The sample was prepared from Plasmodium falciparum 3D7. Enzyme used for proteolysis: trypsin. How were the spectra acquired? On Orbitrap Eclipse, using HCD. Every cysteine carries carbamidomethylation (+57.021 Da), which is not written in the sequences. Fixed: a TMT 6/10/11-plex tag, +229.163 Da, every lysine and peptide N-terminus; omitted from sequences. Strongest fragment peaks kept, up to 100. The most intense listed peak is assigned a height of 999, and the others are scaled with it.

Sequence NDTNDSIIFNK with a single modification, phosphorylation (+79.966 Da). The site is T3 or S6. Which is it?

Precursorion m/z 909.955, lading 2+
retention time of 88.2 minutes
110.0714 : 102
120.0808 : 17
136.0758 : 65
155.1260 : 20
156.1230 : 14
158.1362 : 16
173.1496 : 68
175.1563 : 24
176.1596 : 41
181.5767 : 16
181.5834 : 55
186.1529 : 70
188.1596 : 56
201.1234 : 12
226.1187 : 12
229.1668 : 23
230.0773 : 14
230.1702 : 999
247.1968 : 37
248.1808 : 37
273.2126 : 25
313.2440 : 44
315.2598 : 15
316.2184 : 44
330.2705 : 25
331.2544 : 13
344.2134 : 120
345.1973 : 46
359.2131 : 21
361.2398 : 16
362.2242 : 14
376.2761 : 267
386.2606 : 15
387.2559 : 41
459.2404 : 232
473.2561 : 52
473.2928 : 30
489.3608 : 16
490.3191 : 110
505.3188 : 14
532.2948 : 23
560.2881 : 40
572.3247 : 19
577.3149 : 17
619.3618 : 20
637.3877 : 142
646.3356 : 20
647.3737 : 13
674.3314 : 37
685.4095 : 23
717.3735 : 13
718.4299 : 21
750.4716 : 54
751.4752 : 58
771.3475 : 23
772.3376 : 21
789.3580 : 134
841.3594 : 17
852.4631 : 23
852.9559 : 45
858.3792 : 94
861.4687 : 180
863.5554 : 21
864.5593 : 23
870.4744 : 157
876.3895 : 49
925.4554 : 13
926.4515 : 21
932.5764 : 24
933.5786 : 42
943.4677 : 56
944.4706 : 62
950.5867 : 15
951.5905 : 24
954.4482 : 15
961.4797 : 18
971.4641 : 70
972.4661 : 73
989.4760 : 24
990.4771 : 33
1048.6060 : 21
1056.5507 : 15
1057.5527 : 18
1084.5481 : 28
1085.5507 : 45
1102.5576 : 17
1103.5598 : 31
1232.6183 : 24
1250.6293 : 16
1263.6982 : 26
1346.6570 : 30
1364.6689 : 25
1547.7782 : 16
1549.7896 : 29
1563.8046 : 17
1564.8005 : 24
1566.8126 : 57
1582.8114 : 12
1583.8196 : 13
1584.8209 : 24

Site = S6; peptide = NDTNDS[Phospho]IIFNK. The ion evidence from b(3) at 560.2881, b(4) at 674.3314 and b(5) at 789.3580 matches a modified S6 and not a modification on T3.

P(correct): 99%
Annotated peaks:
230.17 tag ion
376.28 y(1)
459.24 b(2)
637.39 y(3)
789.36 b(5)
344.21 b(1)
490.32 y(2)
858.38 b(6)-98
972.47 b(7)-98 13C
971.46 b(7)-98
750.47 y(4)
316.22 a(1)
560.29 b(3)
674.33 b(4)
473.29 y(2)-17
1084.55 b(8)-98
932.58 y(6)-98
532.29 a(3)
771.35 b(5)-18
772.34 b(5)-17
863.56 y(5)
646.34 a(4)
120.08 immonium F